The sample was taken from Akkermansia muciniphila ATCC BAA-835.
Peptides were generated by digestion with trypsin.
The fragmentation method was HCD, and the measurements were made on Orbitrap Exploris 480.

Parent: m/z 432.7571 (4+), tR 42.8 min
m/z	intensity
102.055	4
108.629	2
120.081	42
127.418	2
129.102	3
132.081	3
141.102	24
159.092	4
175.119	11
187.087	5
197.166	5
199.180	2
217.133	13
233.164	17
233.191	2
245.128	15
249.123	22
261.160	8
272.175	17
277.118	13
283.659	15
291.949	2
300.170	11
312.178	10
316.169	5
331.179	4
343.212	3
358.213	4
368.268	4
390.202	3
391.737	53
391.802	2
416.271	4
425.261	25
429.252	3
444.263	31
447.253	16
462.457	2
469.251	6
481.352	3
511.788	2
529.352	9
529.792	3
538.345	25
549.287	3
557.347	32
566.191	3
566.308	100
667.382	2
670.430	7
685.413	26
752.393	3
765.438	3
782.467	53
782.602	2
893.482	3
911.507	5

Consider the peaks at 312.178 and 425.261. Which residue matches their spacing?
The residue mass of leucine or isoleucine (L/I) is 113.084, which matches the gap of 113.083.

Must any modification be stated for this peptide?
No.

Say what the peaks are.
782.467 (y6+), 391.737 (y6++), 120.081 (imm(F)), 557.347 (b5+), 444.263 (b4+), 685.413 (y5+), 538.345 (y4+), 425.261 (y3+), 249.123 (int FE-CO), 447.253 (y7-H2O++), 245.128 (int PF), 277.118 (int FE), 217.133 (int PF-CO), 175.119 (y1+), 312.178 (y2+), 529.352 (a5+), 261.160 (y4-NH3++), 670.430 (b6+), 911.507 (y7+), 316.169 (int MAL), 416.271 (a4+), 102.055 (imm(E)), 331.179 (b3+), 358.213 (int PFI), 390.202 (int LFE), 529.792 (y8++), 765.438 (y6-NH3+), 343.212 (y5++), 429.252 (int MALI)

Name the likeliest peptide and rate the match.
* KMALILFEPFIIHR 99%

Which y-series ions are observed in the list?
y1, y2, y3, y4, y5, y6, y7 and y8.

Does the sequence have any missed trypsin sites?
1, located after K1.

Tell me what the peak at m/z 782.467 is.
It is y6+ at m/z 782.467: the last 6 residues (PFIIHR), charge 1+.

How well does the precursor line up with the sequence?
The computed m/z is 432.7562; the error is therefore +2.1 ppm.